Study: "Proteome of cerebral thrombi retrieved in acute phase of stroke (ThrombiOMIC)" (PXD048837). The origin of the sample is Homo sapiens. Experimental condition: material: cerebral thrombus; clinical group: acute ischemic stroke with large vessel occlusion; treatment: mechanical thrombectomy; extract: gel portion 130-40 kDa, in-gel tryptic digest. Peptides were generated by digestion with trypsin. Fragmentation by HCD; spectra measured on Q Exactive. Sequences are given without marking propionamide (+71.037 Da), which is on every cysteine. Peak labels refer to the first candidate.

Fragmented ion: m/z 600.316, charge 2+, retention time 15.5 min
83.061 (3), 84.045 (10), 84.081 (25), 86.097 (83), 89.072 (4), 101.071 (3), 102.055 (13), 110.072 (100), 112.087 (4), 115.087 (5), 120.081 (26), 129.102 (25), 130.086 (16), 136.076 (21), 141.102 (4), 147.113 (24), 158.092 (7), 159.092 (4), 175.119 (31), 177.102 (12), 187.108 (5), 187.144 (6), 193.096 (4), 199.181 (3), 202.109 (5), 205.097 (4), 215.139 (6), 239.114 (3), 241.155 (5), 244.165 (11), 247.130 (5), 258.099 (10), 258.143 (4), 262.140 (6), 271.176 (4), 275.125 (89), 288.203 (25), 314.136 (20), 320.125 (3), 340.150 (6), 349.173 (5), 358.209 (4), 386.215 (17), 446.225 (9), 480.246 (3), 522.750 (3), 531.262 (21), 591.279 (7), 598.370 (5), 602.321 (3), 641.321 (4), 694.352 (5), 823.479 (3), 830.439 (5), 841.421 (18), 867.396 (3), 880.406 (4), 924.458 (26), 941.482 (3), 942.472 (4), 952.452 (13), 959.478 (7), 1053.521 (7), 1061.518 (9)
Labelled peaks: {"147.11": "y1", "262.14": "y2", "349.17": "y3", "358.21": "y6++", "830.44": "y7", "959.48": "y8", "480.25": "y8++", "241.16": "b2", "641.32": "b5", "1053.52": "b9", "129.10": "y1-H2O", "130.09": "y1-NH3", "84.05": "imm(E-H2O)", "84.08": "imm(K-NH3)", "86.10": "imm(L/I)", "102.06": "imm(E)", "112.09": "imm(R-NH3)"}
Interpretation: [Formyl]-VLEDRPLSDK
Confidence: 0.70
Other possibilities: none found
Neutral mass: 1198.617 Da